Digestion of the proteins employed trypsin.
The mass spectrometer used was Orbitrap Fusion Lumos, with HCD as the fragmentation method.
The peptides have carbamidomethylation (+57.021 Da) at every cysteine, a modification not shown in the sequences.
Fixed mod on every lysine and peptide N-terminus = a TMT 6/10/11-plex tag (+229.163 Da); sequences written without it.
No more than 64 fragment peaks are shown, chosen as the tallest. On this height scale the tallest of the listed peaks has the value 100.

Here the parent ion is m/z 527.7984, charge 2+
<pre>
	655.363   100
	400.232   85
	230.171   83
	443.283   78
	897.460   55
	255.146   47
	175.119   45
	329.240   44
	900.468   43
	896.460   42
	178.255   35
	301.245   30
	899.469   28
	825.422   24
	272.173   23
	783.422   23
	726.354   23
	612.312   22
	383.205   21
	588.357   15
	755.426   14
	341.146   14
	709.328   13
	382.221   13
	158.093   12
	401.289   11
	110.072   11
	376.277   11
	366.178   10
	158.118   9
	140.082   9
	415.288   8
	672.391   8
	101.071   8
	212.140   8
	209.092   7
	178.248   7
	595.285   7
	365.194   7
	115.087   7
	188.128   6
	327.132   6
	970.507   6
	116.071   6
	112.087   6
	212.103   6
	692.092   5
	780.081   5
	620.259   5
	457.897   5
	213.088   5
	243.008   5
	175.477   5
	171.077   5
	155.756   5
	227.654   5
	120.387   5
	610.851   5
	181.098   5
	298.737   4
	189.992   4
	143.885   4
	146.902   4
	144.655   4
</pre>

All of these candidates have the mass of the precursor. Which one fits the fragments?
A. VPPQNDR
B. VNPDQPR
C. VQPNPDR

Choice B, VNPDQPR.

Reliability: secure, 98%
Fragment matches: {"175.119": "y1 +R", "272.173": "y2 +P", "400.232": "y3 +Q", "612.312": "y5 +PD", "726.354": "y6 +N", "329.240": "b1 +V", "443.283": "b2 +N", "655.363": "b4 +PD", "783.422": "b5 +Q", "158.093": "y1-NH3", "255.146": "y2-NH3", "382.221": "y3-H2O", "383.205": "y3-NH3", "595.285": "y5-NH3", "709.328": "y6-NH3", "301.245": "a1", "415.288": "a2", "755.426": "a5", "212.103": "int NP", "213.088": "int PD", "327.132": "int NPD", "341.146": "int PDQ", "101.071": "immonium Q", "112.087": "immonium R-NH3", "230.171": "whole tag"}